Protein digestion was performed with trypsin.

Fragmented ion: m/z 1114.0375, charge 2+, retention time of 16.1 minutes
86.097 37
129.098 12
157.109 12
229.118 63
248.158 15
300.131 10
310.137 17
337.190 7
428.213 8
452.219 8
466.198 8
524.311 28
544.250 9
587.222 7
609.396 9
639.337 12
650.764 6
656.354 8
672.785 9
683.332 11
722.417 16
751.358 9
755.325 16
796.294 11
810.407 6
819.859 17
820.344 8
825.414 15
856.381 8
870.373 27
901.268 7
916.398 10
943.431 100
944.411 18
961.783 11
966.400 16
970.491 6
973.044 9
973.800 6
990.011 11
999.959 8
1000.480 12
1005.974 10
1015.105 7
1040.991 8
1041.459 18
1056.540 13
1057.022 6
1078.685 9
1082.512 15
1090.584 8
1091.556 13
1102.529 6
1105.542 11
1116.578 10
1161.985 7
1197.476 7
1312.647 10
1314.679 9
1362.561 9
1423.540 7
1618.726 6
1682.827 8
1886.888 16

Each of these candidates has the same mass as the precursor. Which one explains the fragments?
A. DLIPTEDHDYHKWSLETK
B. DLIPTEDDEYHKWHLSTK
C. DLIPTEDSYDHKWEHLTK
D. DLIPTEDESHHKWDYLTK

D, peptide DLIPTEDESHHKWDYLTK. In terms of matched b and y ions, the counts are 6 for A, 6 for B, 6 for C and 12 for D.

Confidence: 99%
Fragment matches:
- 86.10: L/I immonium
- 229.12: b2
- 248.16: y2
- 524.31: y4
- 639.34: y5
- 825.41: y6
- 943.43: y15^2
- 999.96: y16^2
- 1000.48: b9
- 1040.99: b17^2
- 1056.54: y17^2
- 1090.58: y8
- 1105.54: p-NH3^2
- 1314.68: y10